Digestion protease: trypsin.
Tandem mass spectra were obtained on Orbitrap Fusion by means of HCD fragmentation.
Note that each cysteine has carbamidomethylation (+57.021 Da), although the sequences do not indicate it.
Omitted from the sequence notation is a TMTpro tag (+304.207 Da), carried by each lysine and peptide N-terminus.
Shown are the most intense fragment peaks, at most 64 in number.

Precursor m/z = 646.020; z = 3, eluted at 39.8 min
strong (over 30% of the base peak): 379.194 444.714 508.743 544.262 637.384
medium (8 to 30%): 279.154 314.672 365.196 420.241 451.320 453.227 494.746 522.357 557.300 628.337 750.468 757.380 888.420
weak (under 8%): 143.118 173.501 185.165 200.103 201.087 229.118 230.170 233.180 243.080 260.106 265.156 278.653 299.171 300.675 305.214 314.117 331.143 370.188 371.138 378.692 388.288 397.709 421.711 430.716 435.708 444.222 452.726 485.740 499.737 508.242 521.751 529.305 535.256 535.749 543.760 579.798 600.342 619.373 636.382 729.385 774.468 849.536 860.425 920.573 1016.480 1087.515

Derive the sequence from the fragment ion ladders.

The precursor is at m/z 646.020, its charge is 3+, and its neutral mass is 1935.038 Da.

y ladder, starting at 19.018 for water plus a proton, read from the C-terminus:
y1 451.320: +432.302 = K(+304.21)
y2 522.357: +71.037 = A
y3 637.384: +115.027 = D
y4 750.468: +113.084 = L/I
y5 849.536: +99.068 = V
y6 920.573: +71.037 = A
Step from the last y ion to MH+: 1015.47 = a stretch of undetermined residues

Series: b; read from: N-terminus; start: a proton (1.007):
b1 420.241: +419.234 = D with the terminal +304.21
b2 557.300: +137.059 = H
b3 628.337: +71.037 = A
b4 757.380: +129.043 = E
b5 888.420: +131.040 = M
b6 1016.480: +128.060 = Q
b7 1087.515: +71.035 = A

The peptide in the match is DHAEMQAVIDAK, at 1935.038 Da by calculation. The steps do not tell L from I, so the letters chosen there are not shown by the ladders.

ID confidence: secure, 99%
What each peak is: int QA = 200.103 | int AE = 201.087 | int ID = 229.118 | int MQ = 260.106 | b2++ = 279.154 | int QAV = 299.171 | whole tag = 305.214 | b3++ = 314.672 | int MQA = 331.143 | b4-H2O++ = 370.188 | b4++ = 379.194 | b1 = 420.241 | b5-H2O++ = 435.708 | b5++ = 444.714 | y1 = 451.320 | b6-H2O++ = 499.737 | b6++ = 508.743 | y2 = 522.357 | a2 = 529.305 | b7-H2O++ = 535.256 | b7-NH3++ = 535.749 | b7++ = 544.262 | b2 = 557.300 | a3 = 600.342 | y3-H2O = 619.373 | b3 = 628.337 | y3 = 637.384 | a4 = 729.385 | y4 = 750.468 | b4 = 757.380 | y5 = 849.536 | a5 = 860.425 | b5 = 888.420 | y6 = 920.573 | b6 = 1016.480 | b7 = 1087.515